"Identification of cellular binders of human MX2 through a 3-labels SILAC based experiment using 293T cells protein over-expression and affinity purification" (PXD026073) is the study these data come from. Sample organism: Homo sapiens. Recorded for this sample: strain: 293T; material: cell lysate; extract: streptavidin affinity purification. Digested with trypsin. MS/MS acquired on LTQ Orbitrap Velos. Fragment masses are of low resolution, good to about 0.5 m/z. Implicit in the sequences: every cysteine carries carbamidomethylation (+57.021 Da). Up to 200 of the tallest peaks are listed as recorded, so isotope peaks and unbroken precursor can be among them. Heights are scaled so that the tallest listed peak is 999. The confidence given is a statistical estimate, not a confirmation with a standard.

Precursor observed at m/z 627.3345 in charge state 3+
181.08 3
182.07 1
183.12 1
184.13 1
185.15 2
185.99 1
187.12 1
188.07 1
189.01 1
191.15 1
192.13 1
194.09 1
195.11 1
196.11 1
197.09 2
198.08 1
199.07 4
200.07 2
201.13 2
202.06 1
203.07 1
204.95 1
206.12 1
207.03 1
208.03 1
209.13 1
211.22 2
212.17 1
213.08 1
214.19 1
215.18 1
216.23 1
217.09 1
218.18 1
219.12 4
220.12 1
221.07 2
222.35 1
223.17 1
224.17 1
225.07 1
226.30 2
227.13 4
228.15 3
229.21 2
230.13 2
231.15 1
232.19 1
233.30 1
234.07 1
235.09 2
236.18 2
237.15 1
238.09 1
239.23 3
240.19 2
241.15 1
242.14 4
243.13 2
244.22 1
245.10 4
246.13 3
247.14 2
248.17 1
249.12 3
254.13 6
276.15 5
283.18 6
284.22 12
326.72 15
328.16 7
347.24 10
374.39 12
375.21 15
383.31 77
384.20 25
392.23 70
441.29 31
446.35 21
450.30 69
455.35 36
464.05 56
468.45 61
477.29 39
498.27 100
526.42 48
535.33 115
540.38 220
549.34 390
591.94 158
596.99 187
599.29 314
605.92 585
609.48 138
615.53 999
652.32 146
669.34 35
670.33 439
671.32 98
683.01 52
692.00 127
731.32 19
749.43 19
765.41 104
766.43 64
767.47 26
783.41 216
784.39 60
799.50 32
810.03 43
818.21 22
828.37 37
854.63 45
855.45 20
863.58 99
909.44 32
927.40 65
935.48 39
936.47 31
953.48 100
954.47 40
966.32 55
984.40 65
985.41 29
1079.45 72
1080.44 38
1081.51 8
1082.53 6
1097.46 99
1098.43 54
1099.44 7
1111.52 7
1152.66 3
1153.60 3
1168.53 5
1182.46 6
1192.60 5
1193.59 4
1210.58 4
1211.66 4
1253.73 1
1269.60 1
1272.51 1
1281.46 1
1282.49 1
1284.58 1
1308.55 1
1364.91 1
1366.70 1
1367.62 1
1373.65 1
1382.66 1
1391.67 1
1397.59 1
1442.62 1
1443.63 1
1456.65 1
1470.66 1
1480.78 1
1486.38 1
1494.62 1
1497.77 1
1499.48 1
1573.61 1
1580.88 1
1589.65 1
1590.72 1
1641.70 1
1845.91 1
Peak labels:
  498.27 y_4
  599.29 y_5 +T
  670.33 y_6 +A
  783.41 y_7 +L
  953.48 y_9 +GI
  477.29 y_9++
  828.37 b_6
  927.40 b_7 +V
  984.40 b_8 +G
  1097.46 b_9 +I
  549.34 b_9++
  605.92 b_10++ +L
  692.00 b_12++ +AT
  799.50 b_14++ +NT
  863.58 b_15++ +Q
  652.32 y_6-H2O
  765.41 y_7-H2O
  935.48 y_9-H2O
  468.45 y_9-H2O++
  909.44 b_7-H2O
  1079.45 b_9-H2O
  540.38 b_9-H2O++
  596.99 b_10-H2O++
  683.01 b_12-H2O++
  854.63 b_15-H2O++
  671.32 y_6 13C
  784.39 y_7 13C
  954.47 y_9 13C
  985.41 b_8 13C
  1080.44 b_9-H2O 13C
  1098.43 b_9 13C
Call: EDFK[Label:13C(6)15N(2)]NWVGILATNTQK[Label:13C(6)15N(2)]
Confidence in the match: firm, 99%
Modified residues: a heavy SILAC label on K4 and a heavy SILAC label on K16; Calculated monoisotopic mass: 1878.9811 Da; Error: +0.3 ppm; Intensity explained: 62%; Backbone bonds with an ion: 9 of 15; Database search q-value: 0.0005; From protein: Interferon-induced GTP-binding protein Mx2 (MX2, P20592); Location: 456-471; Neutral mass: 1878.982 Da; Order not shown by the fragments: E1-W6, N13-T14